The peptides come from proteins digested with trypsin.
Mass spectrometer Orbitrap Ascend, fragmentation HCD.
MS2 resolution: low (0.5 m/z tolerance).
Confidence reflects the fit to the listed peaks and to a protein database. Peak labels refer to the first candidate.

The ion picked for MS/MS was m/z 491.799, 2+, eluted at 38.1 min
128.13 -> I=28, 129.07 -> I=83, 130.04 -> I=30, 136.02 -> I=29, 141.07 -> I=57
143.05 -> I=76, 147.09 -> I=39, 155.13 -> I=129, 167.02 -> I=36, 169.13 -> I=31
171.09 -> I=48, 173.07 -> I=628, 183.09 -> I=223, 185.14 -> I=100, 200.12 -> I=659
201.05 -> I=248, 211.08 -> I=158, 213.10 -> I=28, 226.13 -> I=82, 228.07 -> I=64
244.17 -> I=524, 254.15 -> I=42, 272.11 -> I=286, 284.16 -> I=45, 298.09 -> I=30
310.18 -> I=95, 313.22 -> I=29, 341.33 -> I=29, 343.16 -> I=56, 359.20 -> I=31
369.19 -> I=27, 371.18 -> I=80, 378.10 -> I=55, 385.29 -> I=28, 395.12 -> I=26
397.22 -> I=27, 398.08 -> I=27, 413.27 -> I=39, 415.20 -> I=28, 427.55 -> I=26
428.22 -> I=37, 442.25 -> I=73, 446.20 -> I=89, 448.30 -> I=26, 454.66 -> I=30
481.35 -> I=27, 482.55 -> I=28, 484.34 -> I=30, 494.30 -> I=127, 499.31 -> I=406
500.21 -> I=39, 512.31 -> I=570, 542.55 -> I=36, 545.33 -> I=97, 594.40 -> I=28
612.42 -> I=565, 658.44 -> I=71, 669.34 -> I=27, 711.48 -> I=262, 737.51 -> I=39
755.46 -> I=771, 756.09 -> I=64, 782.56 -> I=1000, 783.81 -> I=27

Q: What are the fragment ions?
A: {"y1 +R(+10.01)": 185.14, "y3 +IS": 385.29, "y4 +G": 442.25, "y5 +G": 499.31, "y6 +I": 612.42, "y8 +AV": 782.56, "b4": 371.18, "b5 +I": 484.34, "y5-H2O": 481.35, "y6-H2O": 594.40, "b2-H2O": 183.09, "a2": 173.07, "a3": 244.17, "a4": 343.16, "y2 or b3": 272.11, "y7 or b8": 711.48, "y5 isotope": 500.21}

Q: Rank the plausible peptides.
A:
1) TVAVIGGISR(+10.01) [very strong, 99%]

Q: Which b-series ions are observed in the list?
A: b4 and b5.

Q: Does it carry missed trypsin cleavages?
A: No missed cleavages.

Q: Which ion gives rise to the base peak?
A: The ion observed at m/z 782.56 is y8. It represents the last 8 residues (AVIGGISR), charge 1+.

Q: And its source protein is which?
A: Probable ATP-dependent RNA helicase DDX23 (DDX23, Q9BUQ8), residues 499 to 508.